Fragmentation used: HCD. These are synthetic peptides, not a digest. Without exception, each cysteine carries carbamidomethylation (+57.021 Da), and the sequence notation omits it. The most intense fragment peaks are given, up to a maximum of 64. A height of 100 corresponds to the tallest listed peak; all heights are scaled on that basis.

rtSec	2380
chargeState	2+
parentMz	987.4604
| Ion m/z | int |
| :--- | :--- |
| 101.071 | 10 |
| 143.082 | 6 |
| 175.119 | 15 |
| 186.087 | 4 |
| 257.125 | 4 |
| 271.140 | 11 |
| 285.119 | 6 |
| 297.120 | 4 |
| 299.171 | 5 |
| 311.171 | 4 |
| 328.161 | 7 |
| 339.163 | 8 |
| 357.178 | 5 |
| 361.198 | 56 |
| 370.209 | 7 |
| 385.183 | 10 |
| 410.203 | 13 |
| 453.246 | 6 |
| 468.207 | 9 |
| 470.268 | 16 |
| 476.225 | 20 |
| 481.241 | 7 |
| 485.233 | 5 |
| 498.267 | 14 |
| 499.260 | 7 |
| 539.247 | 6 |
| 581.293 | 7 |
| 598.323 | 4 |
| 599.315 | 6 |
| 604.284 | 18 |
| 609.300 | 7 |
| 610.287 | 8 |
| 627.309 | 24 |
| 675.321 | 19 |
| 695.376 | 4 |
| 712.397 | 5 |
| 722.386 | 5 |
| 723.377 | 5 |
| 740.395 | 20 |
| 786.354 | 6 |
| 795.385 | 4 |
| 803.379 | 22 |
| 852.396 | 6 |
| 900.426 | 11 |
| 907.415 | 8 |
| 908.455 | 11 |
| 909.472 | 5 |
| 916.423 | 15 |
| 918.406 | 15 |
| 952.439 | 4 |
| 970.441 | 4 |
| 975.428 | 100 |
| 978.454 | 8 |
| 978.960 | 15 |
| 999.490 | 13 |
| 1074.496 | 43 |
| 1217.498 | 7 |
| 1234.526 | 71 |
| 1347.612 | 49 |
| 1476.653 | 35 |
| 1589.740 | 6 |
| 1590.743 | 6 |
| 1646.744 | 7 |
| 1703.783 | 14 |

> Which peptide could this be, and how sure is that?
AAQGGLELCVGDQAQDWR (prob. 99%)

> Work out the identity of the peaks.
101.071  Q immonium
143.082  b2
175.119  y1
186.087  int QG
257.125  int AQG
271.140  b3
328.161  b4
357.178  int GGLE
361.198  y2
385.183  b5
476.225  y3
481.241  b6-NH3
498.267  b6
599.315  a7
604.284  y4
609.300  b7-H2O
610.287  b7-NH3
627.309  b7
675.321  y5
712.397  a8
722.386  b8-H2O
740.395  b8
786.354  y6-NH3
803.379  y6
852.396  y15++
900.426  b9
907.415  y16-H2O++
916.423  y16++
918.406  y7
975.428  y8
978.454  p-H2O++
978.960  p-H2O++ M+1
999.490  b10
1074.496  y9
1217.498  y10-NH3
1234.526  y10
1347.612  y11
1476.653  y12
1589.740  y13
1590.743  y13 M+1
1703.783  y15

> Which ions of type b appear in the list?
b2, b3, b4, b5, b6, b7, b8, b9 and b10.

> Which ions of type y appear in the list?
y1, y2, y3, y4, y5, y6, y7, y8, y9, y10, y11, y12, y13, y15 and y16.

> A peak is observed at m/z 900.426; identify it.
It is b9 at m/z 900.426: the first 9 residues (AAQGGLELC), charge 1+.

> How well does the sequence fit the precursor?
That is an error of +0.1 ppm, since the calculated m/z is 987.4603.